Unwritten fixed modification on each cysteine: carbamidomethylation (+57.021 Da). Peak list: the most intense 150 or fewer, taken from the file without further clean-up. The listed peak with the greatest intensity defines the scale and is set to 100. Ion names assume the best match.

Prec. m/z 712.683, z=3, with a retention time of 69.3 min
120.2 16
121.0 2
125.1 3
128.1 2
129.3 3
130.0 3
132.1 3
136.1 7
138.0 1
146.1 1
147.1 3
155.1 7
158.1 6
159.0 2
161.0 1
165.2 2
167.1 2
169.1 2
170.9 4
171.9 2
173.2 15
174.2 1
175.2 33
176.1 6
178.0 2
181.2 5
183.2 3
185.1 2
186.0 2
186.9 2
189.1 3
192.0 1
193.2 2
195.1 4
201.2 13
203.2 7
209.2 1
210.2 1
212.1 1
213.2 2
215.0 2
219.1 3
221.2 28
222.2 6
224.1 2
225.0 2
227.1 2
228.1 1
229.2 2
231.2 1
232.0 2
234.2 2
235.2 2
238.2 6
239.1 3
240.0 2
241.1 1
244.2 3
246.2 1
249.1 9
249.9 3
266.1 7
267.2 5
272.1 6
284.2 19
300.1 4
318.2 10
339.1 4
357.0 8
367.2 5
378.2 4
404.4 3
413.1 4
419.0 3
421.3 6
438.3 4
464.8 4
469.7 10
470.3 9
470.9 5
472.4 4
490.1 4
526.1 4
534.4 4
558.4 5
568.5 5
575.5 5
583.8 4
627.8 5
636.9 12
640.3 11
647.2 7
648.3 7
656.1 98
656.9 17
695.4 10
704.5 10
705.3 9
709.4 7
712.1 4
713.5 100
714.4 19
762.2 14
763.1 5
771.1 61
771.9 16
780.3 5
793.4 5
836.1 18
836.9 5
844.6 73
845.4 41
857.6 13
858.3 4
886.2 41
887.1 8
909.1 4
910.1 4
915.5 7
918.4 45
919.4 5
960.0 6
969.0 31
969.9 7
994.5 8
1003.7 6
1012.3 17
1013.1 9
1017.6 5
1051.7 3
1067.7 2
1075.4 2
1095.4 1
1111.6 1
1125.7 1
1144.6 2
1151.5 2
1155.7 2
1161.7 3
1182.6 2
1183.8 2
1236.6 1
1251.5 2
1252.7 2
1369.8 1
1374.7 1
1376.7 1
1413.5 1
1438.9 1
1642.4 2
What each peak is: 175.2 is y1 +R | 357.0 is y5^2 | 469.7 is y7^2 +LL | 583.8 is y9^2 +VE | 656.1 is y11^2 +GS | 771.1 is y13^2 +DD | 844.6 is y14^2 +F | 918.4 is y15^2 +F | 969.0 is y16^2 +T | 1012.3 is y17^2 +S | 201.2 is b2 +LS | 158.1 is y1-NH3 | 272.1 is y2-H2O | 695.4 is y5-NH3 | 284.2 is b3-H2O | 173.2 is a2 | 762.2 is y13-H2O^2 or y13-NH3^2 | 120.2 is imm F
Rank 1: LSTFFDDGSVELLHERDR
Confidence: confident, 99%
Matched intensity: 39%
Bonds covered: 10 of 17
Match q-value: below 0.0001
Observed mass: 2135.027 Da

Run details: The origin of the sample is Mycolicibacterium smegmatis. Sample details: material: whole cells; medium: Middlebrook 7H9; time: mid-exponential phase (OD600 0.8); genotype: wild type. Enzyme: trypsin. Analysis was carried out on Orbitrap Fusion. Fragment m/z values are accurate only to about 0.5.